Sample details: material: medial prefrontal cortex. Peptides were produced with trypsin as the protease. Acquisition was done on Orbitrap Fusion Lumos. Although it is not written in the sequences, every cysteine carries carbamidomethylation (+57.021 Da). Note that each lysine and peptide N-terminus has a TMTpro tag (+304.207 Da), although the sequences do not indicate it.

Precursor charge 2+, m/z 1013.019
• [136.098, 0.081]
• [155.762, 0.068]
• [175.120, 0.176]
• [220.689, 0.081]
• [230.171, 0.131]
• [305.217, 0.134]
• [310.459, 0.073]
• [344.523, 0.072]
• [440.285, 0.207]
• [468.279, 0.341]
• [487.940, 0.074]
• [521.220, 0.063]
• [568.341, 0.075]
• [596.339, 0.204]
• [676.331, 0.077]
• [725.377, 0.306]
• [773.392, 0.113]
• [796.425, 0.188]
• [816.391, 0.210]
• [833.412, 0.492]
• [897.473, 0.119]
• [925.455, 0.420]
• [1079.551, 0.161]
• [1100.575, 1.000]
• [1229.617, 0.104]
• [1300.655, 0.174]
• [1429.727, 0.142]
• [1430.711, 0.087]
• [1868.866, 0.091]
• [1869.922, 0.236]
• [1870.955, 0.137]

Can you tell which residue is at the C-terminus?
Arginine (R)

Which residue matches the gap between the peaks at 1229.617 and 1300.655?
That is a gap of 71.038, so it matches alanine (A) (residue mass 71.037).

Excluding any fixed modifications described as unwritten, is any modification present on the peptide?
No modification to report.

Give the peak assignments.
175.12  y1
833.41  y8
1100.58  y11
1229.62  y12
1300.66  y13
468.28  b1
596.34  b2
725.38  b3
796.43  b4
925.46  b5
816.39  y8-NH3
440.29  a1
568.34  a2
897.47  a5
305.22  tag ion

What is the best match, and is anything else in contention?
YQEAEPGIPGSTTSQR 0.99

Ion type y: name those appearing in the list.
y1, y8, y11, y12 and y13.

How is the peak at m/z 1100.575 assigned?
The ion at m/z 1100.575 is y11, corresponding to the last 11 residues (PGIPGSTTSQR), charge 1+.

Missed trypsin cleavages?
No.